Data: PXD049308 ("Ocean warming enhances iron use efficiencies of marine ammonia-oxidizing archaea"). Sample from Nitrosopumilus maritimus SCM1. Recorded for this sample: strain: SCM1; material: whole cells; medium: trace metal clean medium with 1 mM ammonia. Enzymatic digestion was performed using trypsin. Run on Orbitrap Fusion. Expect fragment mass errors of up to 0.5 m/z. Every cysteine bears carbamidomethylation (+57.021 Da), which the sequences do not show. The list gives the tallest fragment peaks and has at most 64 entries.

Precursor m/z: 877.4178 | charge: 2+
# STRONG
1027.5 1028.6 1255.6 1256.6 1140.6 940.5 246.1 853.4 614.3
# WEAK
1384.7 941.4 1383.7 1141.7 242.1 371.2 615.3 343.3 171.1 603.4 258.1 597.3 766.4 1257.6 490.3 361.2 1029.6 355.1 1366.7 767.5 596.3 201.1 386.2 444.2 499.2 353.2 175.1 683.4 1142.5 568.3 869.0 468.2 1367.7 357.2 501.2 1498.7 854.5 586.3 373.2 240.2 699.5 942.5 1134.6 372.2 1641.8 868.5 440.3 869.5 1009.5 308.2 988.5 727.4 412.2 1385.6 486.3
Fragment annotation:
* 175.1 = y1
* 246.1 = y2
* 361.2 = y3
* 490.3 = y4
* 603.4 = y5
* 766.4 = y6
* 853.4 = y7
* 940.5 = y8
* 1027.5 = y9
* 1140.6 = y10
* 1255.6 = y11
* 1383.7 = y12
* 171.1 = b2
* 242.1 = b3
* 371.2 = b4
* 499.2 = b5
* 614.3 = b6
* 727.4 = b7
* 988.5 = b10
* 1009.5 = y9-H2O
* 1366.7 = y12-NH3
* 683.4 = y12-H2O^2
* 353.2 = b4-H2O
* 596.3 = b6-H2O
* 597.3 = b6-NH3
* 1134.6 = b11-NH3
* 343.3 = a4
* 699.5 = a7
* 868.5 = prec-H2O^2
* 615.3 = b6 iso1
* 854.5 = y7 iso1
* 941.4 = y8 iso1
* 1028.6 = y9 iso1
* 1141.7 = y10 iso1
* 1256.6 = y11 iso1
* 1367.7 = y12-NH3 iso1
* 1384.7 = y12 iso1
Peptide: IGAEQDISSSYIEDAR, probability 0.99
Theoretical neutral mass: 1752.8166 Da | Mass error: +2.5 ppm | Bonds covered: 14 of 15 | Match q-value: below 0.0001